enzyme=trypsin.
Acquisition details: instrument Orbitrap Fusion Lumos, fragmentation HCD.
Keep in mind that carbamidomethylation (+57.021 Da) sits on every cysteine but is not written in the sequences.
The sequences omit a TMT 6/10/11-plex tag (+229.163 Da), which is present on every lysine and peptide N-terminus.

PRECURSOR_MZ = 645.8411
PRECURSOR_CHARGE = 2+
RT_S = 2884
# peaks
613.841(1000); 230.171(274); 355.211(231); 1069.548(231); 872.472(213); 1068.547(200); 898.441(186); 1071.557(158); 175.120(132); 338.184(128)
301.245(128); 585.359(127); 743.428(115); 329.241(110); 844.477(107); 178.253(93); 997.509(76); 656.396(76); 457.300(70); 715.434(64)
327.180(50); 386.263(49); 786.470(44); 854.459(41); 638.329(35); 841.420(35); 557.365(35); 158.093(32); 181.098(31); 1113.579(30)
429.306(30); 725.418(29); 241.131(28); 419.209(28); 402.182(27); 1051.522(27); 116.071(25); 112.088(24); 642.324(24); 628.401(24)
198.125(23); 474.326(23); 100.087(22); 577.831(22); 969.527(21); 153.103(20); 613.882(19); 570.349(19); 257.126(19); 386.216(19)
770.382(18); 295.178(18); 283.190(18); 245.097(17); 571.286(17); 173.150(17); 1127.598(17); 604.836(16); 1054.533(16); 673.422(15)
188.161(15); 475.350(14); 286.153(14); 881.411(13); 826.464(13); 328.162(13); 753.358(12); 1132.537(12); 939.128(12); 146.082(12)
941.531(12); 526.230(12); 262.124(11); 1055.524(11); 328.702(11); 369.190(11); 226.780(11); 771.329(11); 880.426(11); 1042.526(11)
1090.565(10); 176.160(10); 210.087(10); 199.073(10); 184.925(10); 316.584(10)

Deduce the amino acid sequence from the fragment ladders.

A precursor at m/z 645.8411 with charge 2+ means a neutral mass of 1289.668 Da.

In the b series, reading runs from the N-terminus and begins at a proton (1.007):
b1 329.241: +328.234 = V with the terminal +229.16
b2 386.263: +57.022 = G
b3 457.300: +71.037 = A
b4 585.359: +128.059 = Q
b5 656.396: +71.037 = A
b6 743.428: +87.032 = S
b7 872.472: +129.044 = E
b8 969.527: +97.055 = P
Delta (MH+ - H2O - last b): 303.14 = possibly M(+15.99) + R

Together the steps give VGAQASEP{303.14}, with each open stretch written as its mass.

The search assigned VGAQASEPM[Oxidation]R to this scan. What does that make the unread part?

303.14 Da is M[Oxidation]R, whose residues add up to 303.137.
Calculated mass 1289.660 Da; observed 1289.668 Da.

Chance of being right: 95%
Alternative assignments: VGAQASEP[Oxidation]MR, probability 5%
Assignments under the best match:
613.841 p-CH4SO^2
230.171 intact tag
355.211 y3-CH4SO
872.472 b7
898.441 y9-CH4SO
175.120 y1
301.245 a1
585.359 b4
743.428 b6
329.241 b1
844.477 a7
656.396 b5
457.300 b3
715.434 a6
386.263 b2
854.459 b7-H2O
841.420 y8-CH4SO
557.365 a4
158.093 y1-NH3
429.306 a3
725.418 b6-H2O
419.209 y3
402.182 y3-NH3
112.088 imm R-NH3
642.324 y6-CH4SO
628.401 a5
969.527 b8
257.126 internal GAQ
770.382 y7-CH4SO
571.286 y5-CH4SO
328.162 internal GAQA
941.531 a8